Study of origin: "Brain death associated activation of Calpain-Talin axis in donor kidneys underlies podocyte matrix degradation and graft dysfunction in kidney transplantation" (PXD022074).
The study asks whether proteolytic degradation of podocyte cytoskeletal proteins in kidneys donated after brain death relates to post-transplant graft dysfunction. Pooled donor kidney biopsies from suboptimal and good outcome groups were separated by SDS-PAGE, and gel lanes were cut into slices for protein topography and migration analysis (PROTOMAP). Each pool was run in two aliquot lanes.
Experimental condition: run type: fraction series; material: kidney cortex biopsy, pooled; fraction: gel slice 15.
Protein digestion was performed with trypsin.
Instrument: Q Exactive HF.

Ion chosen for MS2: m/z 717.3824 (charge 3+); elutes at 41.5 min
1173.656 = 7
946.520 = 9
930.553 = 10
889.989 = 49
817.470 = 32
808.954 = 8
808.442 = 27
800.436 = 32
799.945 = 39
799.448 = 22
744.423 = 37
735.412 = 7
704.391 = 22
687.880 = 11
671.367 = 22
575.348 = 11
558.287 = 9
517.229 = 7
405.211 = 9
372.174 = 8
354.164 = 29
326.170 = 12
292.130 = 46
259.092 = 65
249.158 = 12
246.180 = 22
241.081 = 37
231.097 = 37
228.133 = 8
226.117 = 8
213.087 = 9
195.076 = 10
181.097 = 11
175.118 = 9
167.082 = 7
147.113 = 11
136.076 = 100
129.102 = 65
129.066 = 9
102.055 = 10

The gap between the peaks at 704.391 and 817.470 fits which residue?
Observed difference: 113.079. Matching residue: leucine or isoleucine (L/I). Residue mass: 113.084.

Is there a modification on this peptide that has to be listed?
No, none.

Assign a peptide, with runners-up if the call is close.
EEIYQLNSDKIIESNKVK
Confidence: 99%
Alternative assignments: none in contention

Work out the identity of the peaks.
136.076 imm. Y | 259.092 b2 | 129.102 y1-H2O | 889.989 y15 2+ | 292.130 internal-YQ | 799.945 y14-NH3 2+ | 231.097 a2 | 744.423 y13 2+ | 241.081 b2-H2O | 817.470 y7 | 800.436 y7-NH3 | 354.164 b3-H2O | 808.442 y14 2+ | 704.391 y6 | 799.448 y14-H2O 2+ | 246.180 y2 | 147.113 y1 | 687.880 y12 2+ | 575.348 y5 | 930.553 y8 | 102.055 a1 | 946.520 y16 2+ | 405.211 internal-IYQ | 372.174 b3 | 228.133 internal-LN | 517.229 b4-H2O | 735.412 y13-H2O 2+

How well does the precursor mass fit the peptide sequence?
The computed m/z is 717.3828; the error is therefore -0.6 ppm.